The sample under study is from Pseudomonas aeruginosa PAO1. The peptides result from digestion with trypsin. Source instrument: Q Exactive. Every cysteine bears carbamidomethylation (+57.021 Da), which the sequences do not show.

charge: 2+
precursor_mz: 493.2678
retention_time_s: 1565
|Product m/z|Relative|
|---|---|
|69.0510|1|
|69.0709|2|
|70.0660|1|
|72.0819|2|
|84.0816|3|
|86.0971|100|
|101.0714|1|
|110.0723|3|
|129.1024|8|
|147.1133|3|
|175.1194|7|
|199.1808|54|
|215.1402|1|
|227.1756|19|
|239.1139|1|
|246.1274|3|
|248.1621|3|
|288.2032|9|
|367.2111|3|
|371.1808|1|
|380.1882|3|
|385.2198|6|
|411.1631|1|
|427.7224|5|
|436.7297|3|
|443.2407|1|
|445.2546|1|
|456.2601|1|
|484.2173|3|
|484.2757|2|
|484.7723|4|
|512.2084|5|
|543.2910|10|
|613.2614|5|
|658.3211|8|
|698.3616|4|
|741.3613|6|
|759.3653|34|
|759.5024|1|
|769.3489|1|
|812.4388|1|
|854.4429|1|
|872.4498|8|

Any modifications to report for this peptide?
No, nothing to report.

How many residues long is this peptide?
It has 9 residues.

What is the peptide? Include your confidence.
ILTDSAHTK (99%)

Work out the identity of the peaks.
84.0816 immonium K-NH3
86.0971 immonium L/I
110.0723 immonium H
129.1024 y1-H2O
147.1133 y1
199.1808 a2
215.1402 internal LT
227.1756 b2
239.1139 internal HT
248.1621 y2
367.2111 y3-H2O
371.1808 y7-H2O^2+
380.1882 y7^2+
385.2198 y3
411.1631 internal DSAH
427.7224 y8-H2O^2+
436.7297 y8^2+
456.2601 y4
543.2910 y5
658.3211 y6
741.3613 y7-H2O
759.3653 y7
854.4429 y8-H2O
872.4498 y8

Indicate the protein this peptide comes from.
Aspartokinase (lysC, O69077), residues 102 to 110.

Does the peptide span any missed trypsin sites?
No missed cleavages.

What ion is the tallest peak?
m/z 86.0971 = immonium L/I; the immonium ion of leucine or isoleucine.

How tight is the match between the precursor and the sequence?
By calculation the m/z is 493.2693, which means an error of -3.0 ppm.